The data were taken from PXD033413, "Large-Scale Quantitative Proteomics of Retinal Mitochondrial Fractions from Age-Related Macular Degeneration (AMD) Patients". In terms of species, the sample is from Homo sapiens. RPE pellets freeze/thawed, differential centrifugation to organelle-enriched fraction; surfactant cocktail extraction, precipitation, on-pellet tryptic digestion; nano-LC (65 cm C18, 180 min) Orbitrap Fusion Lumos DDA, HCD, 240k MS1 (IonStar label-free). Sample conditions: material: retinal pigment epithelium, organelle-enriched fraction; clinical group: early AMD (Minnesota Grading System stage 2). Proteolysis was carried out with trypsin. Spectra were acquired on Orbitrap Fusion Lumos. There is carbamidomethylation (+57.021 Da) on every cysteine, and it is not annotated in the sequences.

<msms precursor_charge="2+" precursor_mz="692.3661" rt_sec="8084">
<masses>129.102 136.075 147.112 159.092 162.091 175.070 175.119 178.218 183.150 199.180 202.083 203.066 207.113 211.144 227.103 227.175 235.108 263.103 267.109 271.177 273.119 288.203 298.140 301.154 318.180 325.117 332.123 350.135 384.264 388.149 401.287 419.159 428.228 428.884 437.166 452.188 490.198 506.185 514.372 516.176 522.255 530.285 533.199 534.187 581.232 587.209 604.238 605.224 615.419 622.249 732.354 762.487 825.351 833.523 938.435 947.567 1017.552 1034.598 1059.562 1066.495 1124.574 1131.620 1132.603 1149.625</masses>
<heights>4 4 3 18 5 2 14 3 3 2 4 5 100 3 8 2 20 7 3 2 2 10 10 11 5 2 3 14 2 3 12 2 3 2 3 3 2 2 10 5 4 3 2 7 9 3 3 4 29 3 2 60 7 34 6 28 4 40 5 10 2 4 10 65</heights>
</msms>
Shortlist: {"SFDSNAFTLLLR": "very strong"}
Modified residues: none
Monoisotopic mass: 1382.7194 Da
From protein: COMM domain-containing protein 3 (COMMD3, Q9UBI1)
Organism: Homo sapiens
Neutral mass: 1382.718 Da
Matched peaks:
y1 +R: 175.119
y2 +L: 288.203
y3 +L: 401.287
y4 +L: 514.372
y5 +T: 615.419
y6 +F: 762.487
y7 +A: 833.523
y8 +N: 947.567
y9 +S: 1034.598
y10 +D: 1149.625
b2 +SF: 235.108
b3 +D: 350.135
b4 +S: 437.166
b6 +NA: 622.249
y2-NH3: 271.177
y3-NH3: 384.264
y10-H2O: 1131.620
y10-NH3: 1132.603
b3-H2O: 332.123
b4-H2O: 419.159
b5-H2O: 533.199
b5-NH3: 534.187
b6-H2O: 604.238
b6-NH3: 605.224
a2: 207.113
internal-DS-CO: 175.070
internal-LL-CO: 199.180
internal-SN: 202.083
internal-DS: 203.066
internal-LL: 227.175
internal-FD: 263.103
internal-SNA: 273.119
internal-DSNA: 388.149